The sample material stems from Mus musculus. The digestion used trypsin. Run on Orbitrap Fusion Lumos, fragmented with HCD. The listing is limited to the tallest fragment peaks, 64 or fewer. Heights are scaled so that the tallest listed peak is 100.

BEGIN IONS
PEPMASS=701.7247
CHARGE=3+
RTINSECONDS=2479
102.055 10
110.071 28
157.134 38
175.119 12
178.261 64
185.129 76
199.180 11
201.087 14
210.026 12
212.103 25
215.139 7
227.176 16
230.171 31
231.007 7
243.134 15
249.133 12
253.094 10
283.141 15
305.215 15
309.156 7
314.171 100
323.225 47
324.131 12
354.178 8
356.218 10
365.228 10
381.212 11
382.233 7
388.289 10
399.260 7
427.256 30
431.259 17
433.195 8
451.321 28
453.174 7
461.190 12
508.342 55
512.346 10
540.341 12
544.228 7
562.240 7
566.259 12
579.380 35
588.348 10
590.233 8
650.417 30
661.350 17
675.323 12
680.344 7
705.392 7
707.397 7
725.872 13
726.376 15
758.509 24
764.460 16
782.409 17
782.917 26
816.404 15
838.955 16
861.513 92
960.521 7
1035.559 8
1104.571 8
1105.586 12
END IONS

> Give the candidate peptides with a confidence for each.
1) LAELLLEHDAHPNAAGK[+304.2071] | high

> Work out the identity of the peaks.
102.055 is E immonium; 110.071 is H immonium; 157.134 is a2; 185.129 is b2; 199.180 is int LL-CO; 201.087 is int AE; 212.103 is int PN; 215.139 is int EL-CO; 227.176 is int LL; 243.134 is int EL; 253.094 is int HD; 283.141 is int PNA; 305.215 is tag ion; 314.171 is b3; 324.131 is int HDA; 354.178 is int PNAA; 356.218 is int ELL; 399.260 is a4; 427.256 is b4; 431.259 is y6^2+; 451.321 is y1; 453.174 is int EHDA; 461.190 is int HDAH; 508.342 is y2; 512.346 is a5; 540.341 is b5; 579.380 is y3; 650.417 is y4; 661.350 is y10^2+; 725.872 is y11^2+; 726.376 is y11^2+ isotope; 764.460 is y5; 782.409 is y12^2+; 782.917 is y12^2+ isotope; 838.955 is y13^2+; 861.513 is y6; 1105.586 is b10

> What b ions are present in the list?
b2, b3, b4, b5 and b10.

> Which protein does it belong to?
Ankyrin-1 (Ank1, Q02357), residues 547 to 563.